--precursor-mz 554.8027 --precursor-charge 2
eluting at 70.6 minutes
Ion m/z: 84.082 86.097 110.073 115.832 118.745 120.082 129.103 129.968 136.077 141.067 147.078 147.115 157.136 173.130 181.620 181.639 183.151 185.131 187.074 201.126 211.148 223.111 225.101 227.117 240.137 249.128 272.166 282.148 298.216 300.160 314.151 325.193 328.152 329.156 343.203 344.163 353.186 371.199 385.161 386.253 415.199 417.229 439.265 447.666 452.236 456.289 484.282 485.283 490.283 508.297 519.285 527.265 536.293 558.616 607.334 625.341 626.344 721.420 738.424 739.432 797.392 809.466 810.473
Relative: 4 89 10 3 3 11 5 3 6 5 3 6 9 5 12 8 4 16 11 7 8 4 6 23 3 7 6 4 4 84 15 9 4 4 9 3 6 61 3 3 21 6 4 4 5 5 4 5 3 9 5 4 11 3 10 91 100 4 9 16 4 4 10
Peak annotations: [(227.12, "y2 +HA"), (314.15, "y3 +S"), (415.20, "y4 +T"), (625.34, "y6 +PI"), (738.42, "y7 +I"), (809.47, "y8 +A"), (519.29, "y10^2 +DL"), (187.07, "b2 +AD"), (300.16, "b3 +L"), (371.20, "b4 +A"), (484.28, "b5 +I"), (607.33, "y6-H2O"), (282.15, "b3-H2O"), (353.19, "b4-H2O"), (272.17, "a3"), (343.20, "a4"), (456.29, "a5"), (157.14, "int. LA-CO"), (183.15, "int. IP-CO"), (185.13, "int. LA"), (211.15, "int. IP"), (225.10, "int. SH"), (298.22, "int. LAI"), (536.29, "int. PITSH"), (86.10, "imm. L/I"), (110.07, "imm. H")]
Suggested sequence: ADLAIPITSHA
Est. probability: 99%
Theoretical neutral mass: 1107.5924 Da
Mass error: -1.4 ppm
Matched intensity: 64%
Cleavages seen: 8 of 10
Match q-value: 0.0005
Measured neutral mass: 1107.591 Da
Termini: one end was not made by the enzyme
Order not fixed by the main ion series: P6-I7, H10-A11

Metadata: Species sampled: Arabidopsis thaliana. Sample conditions: genotype: DCS1 overexpression (YFP tag); treatment: immunoprecipitation bait DCS1 (YFP tag). Proteins were digested with trypsin. Spectra were acquired by HCD fragmentation; the instrument was Orbitrap Fusion.